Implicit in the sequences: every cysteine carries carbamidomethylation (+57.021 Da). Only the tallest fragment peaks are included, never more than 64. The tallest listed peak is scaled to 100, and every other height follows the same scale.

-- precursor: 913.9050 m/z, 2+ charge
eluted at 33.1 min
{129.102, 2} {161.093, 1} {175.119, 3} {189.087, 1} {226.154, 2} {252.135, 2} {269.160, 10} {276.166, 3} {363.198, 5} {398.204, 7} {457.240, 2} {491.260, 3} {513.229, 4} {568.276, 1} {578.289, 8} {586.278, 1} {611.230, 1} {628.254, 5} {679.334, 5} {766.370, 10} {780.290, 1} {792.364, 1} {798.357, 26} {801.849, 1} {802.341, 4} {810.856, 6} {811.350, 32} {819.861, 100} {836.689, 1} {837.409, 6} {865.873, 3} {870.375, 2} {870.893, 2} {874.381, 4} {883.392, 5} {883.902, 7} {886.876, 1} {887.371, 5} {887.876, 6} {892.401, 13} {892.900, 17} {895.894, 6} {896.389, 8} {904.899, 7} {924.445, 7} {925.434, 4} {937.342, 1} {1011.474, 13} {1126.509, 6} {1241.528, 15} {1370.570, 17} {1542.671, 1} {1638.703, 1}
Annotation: 798.357: y15 2+, 1370.570: y13, 1241.528: y12, 1011.474: y10, 766.370: y7, 578.289: y5, 904.899: precursor-H2O 2+, 924.445: y9, 1126.509: y11, 837.409: y8, 363.198: y3, 679.334: y6, 491.260: y4, 276.166: y2, 175.119: y1, 457.240: b4, 586.278: b5, 568.276: b5-H2O
Rank 1: [+43.0058]-STPKEDDSSASTSQSTR, 80% / STPK[+43.0058]EDDSSASTSQSTR, 15%
The doubt is over which residue is modified.
Neutral mass: 1825.795 Da

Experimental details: Biological source: Homo sapiens. Experimental condition: material: glioblastoma cell line cells. Note that fragmentation was by HCD.